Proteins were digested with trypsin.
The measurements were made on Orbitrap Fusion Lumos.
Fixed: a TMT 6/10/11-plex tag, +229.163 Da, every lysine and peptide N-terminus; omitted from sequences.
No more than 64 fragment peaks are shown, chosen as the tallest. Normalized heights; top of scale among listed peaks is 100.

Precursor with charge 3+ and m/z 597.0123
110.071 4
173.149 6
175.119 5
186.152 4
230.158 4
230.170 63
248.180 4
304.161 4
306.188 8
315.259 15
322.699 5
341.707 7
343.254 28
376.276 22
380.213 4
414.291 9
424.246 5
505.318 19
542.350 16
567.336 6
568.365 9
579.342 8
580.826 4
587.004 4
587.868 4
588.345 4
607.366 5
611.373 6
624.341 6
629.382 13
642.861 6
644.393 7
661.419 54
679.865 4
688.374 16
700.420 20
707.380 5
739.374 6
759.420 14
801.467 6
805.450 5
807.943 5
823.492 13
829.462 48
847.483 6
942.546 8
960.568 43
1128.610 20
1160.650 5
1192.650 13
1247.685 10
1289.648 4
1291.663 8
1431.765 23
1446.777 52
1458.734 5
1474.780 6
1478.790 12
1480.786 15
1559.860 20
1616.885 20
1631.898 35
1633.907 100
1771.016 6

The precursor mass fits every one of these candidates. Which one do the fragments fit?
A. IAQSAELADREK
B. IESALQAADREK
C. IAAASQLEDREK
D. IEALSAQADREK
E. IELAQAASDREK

IAQSAELADREK, labeled A.

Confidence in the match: 0.99
Ions assigned: y1 = 376.276, y2 = 505.318, y3 = 661.419, y5 = 847.483, y5²⁺ = 424.246, y6 = 960.568, y8 = 1160.650, y8²⁺ = 580.826, y9 = 1247.685, y9²⁺ = 624.341, y10²⁺ = 688.374, y11 = 1446.777, b1 = 343.254, b2 = 414.291, b3 = 542.350, b4 = 629.382, b5 = 700.420, b6 = 829.462, b7 = 942.546, b9 = 1128.610, b10²⁺ = 642.861, b11²⁺ = 707.380, y3-NH3 = 644.393, y3-NH3²⁺ = 322.699, y4-NH3 = 759.420, y4-NH3²⁺ = 380.213, y10-NH3²⁺ = 679.865, b4-H2O = 611.373, a1 = 315.259, a6 = 801.467, cleaved tag = 230.170